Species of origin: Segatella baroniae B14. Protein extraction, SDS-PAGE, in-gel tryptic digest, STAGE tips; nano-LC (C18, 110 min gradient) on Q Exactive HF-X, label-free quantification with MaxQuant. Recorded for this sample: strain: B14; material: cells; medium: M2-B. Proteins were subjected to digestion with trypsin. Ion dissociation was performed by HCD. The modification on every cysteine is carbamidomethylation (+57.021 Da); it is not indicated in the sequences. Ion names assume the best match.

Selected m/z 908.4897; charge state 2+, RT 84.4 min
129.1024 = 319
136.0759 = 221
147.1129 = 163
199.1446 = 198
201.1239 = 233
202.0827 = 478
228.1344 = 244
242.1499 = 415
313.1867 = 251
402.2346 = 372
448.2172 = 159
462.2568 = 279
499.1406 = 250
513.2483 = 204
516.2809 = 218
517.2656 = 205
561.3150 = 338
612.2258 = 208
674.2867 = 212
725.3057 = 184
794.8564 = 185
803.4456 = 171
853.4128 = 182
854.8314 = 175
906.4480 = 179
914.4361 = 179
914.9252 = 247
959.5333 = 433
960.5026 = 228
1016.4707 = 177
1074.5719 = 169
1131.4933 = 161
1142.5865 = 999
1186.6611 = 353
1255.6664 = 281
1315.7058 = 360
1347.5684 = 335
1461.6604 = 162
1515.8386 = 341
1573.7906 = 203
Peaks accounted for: y1 147.1129; y4 462.2568; y5 561.3150; y7 803.4456; y8 959.5333; y10 1186.6611; y11 1315.7058; y13 1515.8386; b2 202.0827; b10 1142.5865; b11 1255.6664; y1-H2O 129.1024
Suggested sequence: SNVSLENIK[+27.9949]ELVSEVK
Confidence in the match: fairly confident
Modifications: formylation on K9 | Molecular formula: C78H134N20O29 | Monoisotopic mass: 1814.9626 Da | Precursor error: +1.3 ppm | Share of listed intensity explained: 42% | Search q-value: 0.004 | From protein: Putative lipoprotein (PBR_1964, D8DWD4) | Residues: 320-335 | Organism: Segatella baroniae